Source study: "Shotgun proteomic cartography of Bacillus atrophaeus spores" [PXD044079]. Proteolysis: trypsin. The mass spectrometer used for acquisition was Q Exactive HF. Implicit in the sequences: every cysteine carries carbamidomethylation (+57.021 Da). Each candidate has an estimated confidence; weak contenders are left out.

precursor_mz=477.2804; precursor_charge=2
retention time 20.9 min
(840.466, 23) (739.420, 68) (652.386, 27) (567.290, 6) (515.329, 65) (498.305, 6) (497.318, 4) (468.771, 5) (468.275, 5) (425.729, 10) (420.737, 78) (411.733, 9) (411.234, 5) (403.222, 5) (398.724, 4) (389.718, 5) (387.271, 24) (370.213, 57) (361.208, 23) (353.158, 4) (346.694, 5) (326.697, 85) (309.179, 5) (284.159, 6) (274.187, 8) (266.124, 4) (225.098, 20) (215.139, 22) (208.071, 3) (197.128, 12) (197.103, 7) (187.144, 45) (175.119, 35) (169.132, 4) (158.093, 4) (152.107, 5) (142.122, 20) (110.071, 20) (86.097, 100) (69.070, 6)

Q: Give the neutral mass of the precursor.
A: It is 952.546 Da, since (m/z − 1.00728) × 2 gives that value.

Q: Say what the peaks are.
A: 175.119 y1+, 274.187 y2+, 387.271 y3+, 515.329 y4+, 652.386 y5+, 326.697 y5++, 739.420 y6+, 370.213 y6++, 840.466 y7+, 420.737 y7++, 215.139 b2+, 567.290 b5+, 158.093 y1-NH3+, 497.318 y4-H2O+, 498.305 y4-NH3+, 361.208 y6-H2O++, 411.733 y7-H2O++, 197.128 b2-H2O+, 284.159 b3-H2O+, 187.144 a2+, 468.275 precursor-H2O++, 197.103 SH-CO internal, 225.098 SH internal, 266.124 HQ internal, 353.158 SHQ internal, 86.097 imm. L/I, 110.071 imm. H

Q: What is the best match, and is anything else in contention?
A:
1) ITSHQLVR (confident)

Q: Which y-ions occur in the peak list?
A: y1, y2, y3, y4, y5, y6 and y7.

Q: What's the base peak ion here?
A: You are looking at imm. L/I at m/z 86.097, which corresponds to the immonium ion of leucine or isoleucine.